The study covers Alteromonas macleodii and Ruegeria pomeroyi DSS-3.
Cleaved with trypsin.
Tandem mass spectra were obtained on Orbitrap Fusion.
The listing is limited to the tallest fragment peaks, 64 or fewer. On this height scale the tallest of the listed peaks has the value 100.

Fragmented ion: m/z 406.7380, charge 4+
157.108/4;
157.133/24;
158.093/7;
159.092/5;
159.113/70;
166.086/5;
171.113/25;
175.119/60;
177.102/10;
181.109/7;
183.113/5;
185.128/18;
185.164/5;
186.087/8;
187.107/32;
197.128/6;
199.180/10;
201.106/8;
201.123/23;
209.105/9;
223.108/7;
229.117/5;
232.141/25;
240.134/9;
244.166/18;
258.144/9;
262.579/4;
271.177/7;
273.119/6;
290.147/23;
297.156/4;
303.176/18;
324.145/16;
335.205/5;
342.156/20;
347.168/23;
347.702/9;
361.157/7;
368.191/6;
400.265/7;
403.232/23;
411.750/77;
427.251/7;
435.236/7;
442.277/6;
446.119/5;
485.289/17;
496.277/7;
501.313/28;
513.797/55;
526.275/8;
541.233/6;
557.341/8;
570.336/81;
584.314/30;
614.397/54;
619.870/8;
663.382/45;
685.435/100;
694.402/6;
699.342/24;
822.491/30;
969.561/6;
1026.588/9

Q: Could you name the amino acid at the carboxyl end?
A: Lysine (K)

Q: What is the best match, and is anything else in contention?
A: GAGLSVLGFHALTRPK
How sure: 99%

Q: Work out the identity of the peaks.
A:
- 157.133: internal AL-CO
- 158.093: a(3)
- 159.113: internal SV-CO
- 171.113: internal GL
- 181.109: internal HA-CO
- 183.113: internal LS-H2O
- 185.128: internal AL
- 186.087: b(3)
- 187.107: internal SV
- 201.123: internal LS
- 209.105: internal HA
- 240.134: internal GLS-H2O
- 244.166: y(2)
- 258.144: internal GLS
- 342.156: internal GFH
- 368.191: b(5)-H2O
- 400.265: y(3)
- 403.232: y(7)-NH3²⁺
- 411.750: y(7)²⁺
- 442.277: internal ALTR
- 485.289: y(8)²⁺
- 501.313: y(4)
- 513.797: y(9)²⁺
- 570.336: y(10)²⁺
- 614.397: y(5)
- 619.870: y(11)²⁺
- 663.382: y(12)²⁺
- 685.435: y(6)
- 822.491: y(7)
- 969.561: y(8)
- 1026.588: y(9)

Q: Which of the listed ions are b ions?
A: b3.